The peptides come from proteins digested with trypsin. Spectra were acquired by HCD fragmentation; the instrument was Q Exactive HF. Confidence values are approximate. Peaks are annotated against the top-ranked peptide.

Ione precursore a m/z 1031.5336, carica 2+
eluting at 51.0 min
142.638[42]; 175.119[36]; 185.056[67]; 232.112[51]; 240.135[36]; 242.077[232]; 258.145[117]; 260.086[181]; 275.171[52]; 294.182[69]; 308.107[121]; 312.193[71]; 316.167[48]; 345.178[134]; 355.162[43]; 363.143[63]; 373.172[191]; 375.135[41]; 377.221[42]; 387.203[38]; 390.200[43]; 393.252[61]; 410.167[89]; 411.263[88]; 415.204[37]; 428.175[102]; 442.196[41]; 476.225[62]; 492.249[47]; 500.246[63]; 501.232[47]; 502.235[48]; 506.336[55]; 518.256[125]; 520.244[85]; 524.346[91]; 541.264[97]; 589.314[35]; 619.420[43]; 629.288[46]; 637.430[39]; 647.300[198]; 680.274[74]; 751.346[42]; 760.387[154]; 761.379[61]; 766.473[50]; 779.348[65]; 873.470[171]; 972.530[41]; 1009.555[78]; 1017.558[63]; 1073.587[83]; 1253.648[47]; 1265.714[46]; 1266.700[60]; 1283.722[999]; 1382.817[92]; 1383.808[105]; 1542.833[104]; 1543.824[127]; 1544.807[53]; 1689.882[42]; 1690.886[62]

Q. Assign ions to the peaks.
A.
275.171 y2 +QK
390.200 y3 +D
518.256 y4 +Q
647.300 y5 +E
760.387 y6 +L
873.470 y7 +L
972.530 y8 +V
1073.587 y9 +T
1283.722 y11 +PL
1542.833 y13 +C(cam)V
1689.882 y14 +F
260.086 b3 +DSG
373.172 b4 +L
520.244 b5 +F
680.274 b6 +C(cam)
779.348 b7 +V
1544.807 b14
258.145 y2-NH3
500.246 y4-H2O
501.232 y4-NH3
629.288 y5-H2O
1265.714 y11-H2O
1266.700 y11-NH3
185.056 b2-H2O
242.077 b3-H2O
355.162 b4-H2O
502.235 b5-H2O
345.178 a4
492.249 a5
751.346 a7
294.182 PLT-H2O internal
308.107 FC(cam) internal
312.193 PLT internal
411.263 VPLT internal
524.346 PLTVL internal
637.430 PLTVLL internal
1543.824 y13 isotope
1690.886 y14 isotope

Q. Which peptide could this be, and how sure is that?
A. DSGLFC(cam)VPLTVLLEQDQK
ID confidence: almost certain

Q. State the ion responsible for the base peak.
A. m/z 1283.722 is labelled y11, which refers to the last 11 residues (PLTVLLEQDQK), charge 1+.

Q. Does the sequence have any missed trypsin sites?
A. There are none.

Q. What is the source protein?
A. Rho GTPase-activating protein 18 (ARHGAP18, A0A0B8S0B9), residues 319 to 336.